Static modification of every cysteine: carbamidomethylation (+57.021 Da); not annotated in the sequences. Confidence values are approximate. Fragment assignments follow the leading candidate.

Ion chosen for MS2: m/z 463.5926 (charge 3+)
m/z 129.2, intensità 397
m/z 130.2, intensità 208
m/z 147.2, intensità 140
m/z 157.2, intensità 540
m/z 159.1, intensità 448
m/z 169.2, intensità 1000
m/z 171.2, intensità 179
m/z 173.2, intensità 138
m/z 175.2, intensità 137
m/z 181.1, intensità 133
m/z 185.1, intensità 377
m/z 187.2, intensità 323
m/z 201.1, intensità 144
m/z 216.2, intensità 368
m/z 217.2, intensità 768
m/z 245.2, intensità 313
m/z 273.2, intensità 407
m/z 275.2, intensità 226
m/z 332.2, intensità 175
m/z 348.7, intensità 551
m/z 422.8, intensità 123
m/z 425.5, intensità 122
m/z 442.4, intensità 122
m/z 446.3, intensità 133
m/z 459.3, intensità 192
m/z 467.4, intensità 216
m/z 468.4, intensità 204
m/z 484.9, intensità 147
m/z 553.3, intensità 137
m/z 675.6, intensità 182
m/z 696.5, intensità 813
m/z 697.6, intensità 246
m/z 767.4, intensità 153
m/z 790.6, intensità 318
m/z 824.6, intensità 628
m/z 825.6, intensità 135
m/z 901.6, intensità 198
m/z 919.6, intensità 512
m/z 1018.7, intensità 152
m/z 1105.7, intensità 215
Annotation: 147.2 y_1+ +K, 275.2 y_2+ +K, 459.3 y_4+ +AI, 675.6 y_6+ +SE, 790.6 y_7+ +D, 919.6 y_8+ +E, 1018.7 y_9+ +V, 1105.7 y_10+ +S, 553.3 y_10++, 185.1 b_2+ +LA, 129.2 y_1-H2O+, 901.6 y_8-H2O+, 696.5 b_7-H2O+, 348.7 b_7-H2O++, 157.2 a_2+, 442.4 y_4-NH3+ or a_5+, 697.6 b_7-H2O+ iso1
Best match: LAVSVEDSEAIKK (99%)
Calculated monoisotopic mass: 1387.7559 Da | Intensity explained: 45% | Bond coverage: 9 of 12 | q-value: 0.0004 | Protein: Chaperonin GroEL (groEL, Q9RWQ9) | Measured neutral mass: 1387.756 Da | Residues whose order the peaks leave open: L1-A2, S8-E9, A10-I11

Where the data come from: The peptides result from digestion with trypsin. Fragmentation | HCD. MS2 resolution: low (0.5 m/z tolerance).